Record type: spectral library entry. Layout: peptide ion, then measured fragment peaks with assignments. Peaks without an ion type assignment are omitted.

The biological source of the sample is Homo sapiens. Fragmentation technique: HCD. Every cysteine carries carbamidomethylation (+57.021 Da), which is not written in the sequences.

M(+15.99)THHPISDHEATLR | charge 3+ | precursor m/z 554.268
102.0555, int 3 (E immonium)
110.0717, int 100 (H immonium)
158.0927, int 3 (y1-NH3+)
175.1190, int 15 (y1+)
183.1496, int 23 (internal PI-CO)
185.0921, int 3 (b2-CH4SO+)
211.1442, int 2 (internal PI)
215.1391, int 3 (internal TL)
221.1037, int 2 (internal TH-H2O)
235.1188, int 7 (internal HP)
239.1142, int 10 (internal TH)
247.1303, int 8 (internal HH-CO)
267.1092, int 2 (internal HE)
275.1250, int 16 (internal HH)
322.1512, int 3 (b3-CH4SO+)
340.1243, int 2 (internal SDH)
363.6989, int 9 (y6++)
376.1740, int 3 (internal THH)
386.1494, int 3 (b3+)
389.2513, int 3 (y3+)
455.7221, int 3 (y8-H2O++)
460.2885, int 27 (y4+)
464.7284, int 8 (y8++)
495.2138, int 9 (a4+)
521.2697, int 4 (y9++)
523.2090, int 8 (b4+)
532.9355, int 3 (precursor-CH4SO+++)
560.7908, int 7 (y10-H2O++)
569.7974, int 19 (y10++)
571.3221, int 2 (y5-H2O+)
589.3320, int 28 (y5+)
629.3224, int 12 (y11-H2O++)
638.3281, int 7 (y11++)
726.3890, int 19 (y6+)
841.4188, int 3 (y7+)
871.4051, int 2 (b8-CH4SO+)
910.4405, int 2 (y8-H2O+)
928.4490, int 23 (y8+)
1041.5320, int 6 (y9+)
1138.5936, int 16 (y10+)
P(correct): 0.99

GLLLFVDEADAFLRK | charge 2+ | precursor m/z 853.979
102.0556, int 9 (E immonium)
120.0815, int 90 (F immonium)
129.1032, int 18 (y1-H2O+)
130.0868, int 12 (y1-NH3+)
143.1186, int 25 (a2+)
147.1135, int 20 (y1+)
171.1134, int 34 (b2+)
199.1814, int 17 (internal LL-CO)
227.1764, int 15 (internal LL)
233.1661, int 16 (internal LF-CO)
261.1609, int 16 (internal LF)
284.1979, int 100 (b3+)
303.2152, int 7 (y2+)
369.2874, int 11 (a4+)
374.2425, int 8 (internal LLF)
397.2808, int 18 (b4+)
516.3589, int 11 (a5+)
544.3492, int 10 (b5+)
655.8439, int 19 (y11++)
712.3867, int 19 (y12++)
749.4353, int 13 (y6+)
768.9247, int 8 (y13++)
820.4703, int 16 (y7+)
949.5139, int 23 (y8+)
1064.5397, int 46 (y9+)
1163.6123, int 46 (y10+)
1310.6746, int 49 (y11+)
1423.7682, int 13 (y12+)
1424.7625, int 14 (y12+ M+1)
P(correct): 0.99